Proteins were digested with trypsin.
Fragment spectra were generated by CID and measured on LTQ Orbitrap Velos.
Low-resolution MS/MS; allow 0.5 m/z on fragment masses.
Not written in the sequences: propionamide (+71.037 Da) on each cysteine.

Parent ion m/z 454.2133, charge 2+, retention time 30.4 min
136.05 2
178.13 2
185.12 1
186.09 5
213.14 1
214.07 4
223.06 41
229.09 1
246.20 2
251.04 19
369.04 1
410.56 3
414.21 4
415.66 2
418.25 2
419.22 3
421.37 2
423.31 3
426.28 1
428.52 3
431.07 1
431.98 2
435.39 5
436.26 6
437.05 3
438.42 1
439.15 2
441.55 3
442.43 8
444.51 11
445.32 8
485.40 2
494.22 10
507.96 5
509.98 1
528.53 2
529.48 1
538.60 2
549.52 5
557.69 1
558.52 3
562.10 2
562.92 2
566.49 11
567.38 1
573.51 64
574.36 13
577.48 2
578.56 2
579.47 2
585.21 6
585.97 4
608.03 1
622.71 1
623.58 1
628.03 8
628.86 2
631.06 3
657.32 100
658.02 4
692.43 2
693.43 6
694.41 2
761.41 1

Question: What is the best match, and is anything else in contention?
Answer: SYYAFEK, probability 95%

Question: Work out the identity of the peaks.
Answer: y3+ = 423.31 | y4+ = 494.22 | y5+ = 657.32 | b2+ = 251.04 | b3+ = 414.21 | a2+ = 223.06

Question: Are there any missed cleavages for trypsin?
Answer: No missed cleavages.